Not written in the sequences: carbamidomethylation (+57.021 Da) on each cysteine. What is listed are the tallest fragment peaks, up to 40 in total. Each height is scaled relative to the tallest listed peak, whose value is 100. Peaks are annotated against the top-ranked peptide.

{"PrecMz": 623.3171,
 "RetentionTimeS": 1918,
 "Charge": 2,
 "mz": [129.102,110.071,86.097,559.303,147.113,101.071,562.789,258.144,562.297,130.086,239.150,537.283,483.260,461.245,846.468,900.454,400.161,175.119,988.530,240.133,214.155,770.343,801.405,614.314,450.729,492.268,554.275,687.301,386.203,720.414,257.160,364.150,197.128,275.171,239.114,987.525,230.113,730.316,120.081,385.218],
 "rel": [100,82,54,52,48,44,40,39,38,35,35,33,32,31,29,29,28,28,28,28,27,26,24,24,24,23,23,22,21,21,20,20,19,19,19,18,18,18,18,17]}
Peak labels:
147.11	y1 +K
275.17	y2 +Q
846.47	y7
492.27	y8²⁺ +H
400.16	b3 +FN[Deamidated]H
730.32	b6 +TQT
129.10	y1-H2O
130.09	y1-NH3
257.16	y2-H2O
258.14	y2-NH3
385.22	y3-H2O
386.20	y3-NH3
483.26	y8-H2O²⁺
614.31	parent-H2O²⁺
86.10	immonium L/I
101.07	immonium Q
110.07	immonium H
120.08	immonium F
Potential peptides:
1. FN[Deamidated]HTQTIQQK, probability 0.98
Chemical formula: C54H84N16O18 | Calculated monoisotopic mass: 1244.6150 Da | Precursor error: +3.8 ppm | Share of listed intensity explained: 52% | Backbone bonds with an ion: 5 of 9 | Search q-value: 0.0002 | Protein match: Neuronal cell adhesion molecule (Nrcam, Q810U4) | Location: 216-225 | Protein's organism: Mus musculus | Observed mass: 1244.620 Da | Order taken from the database: F1-N2, T4-T6, I7-Q8

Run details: The sample comes from Mus musculus. Sample conditions: genotype: wild type. The protease used was trypsin. Instrument and fragmentation method: Q Exactive Plus, HCD.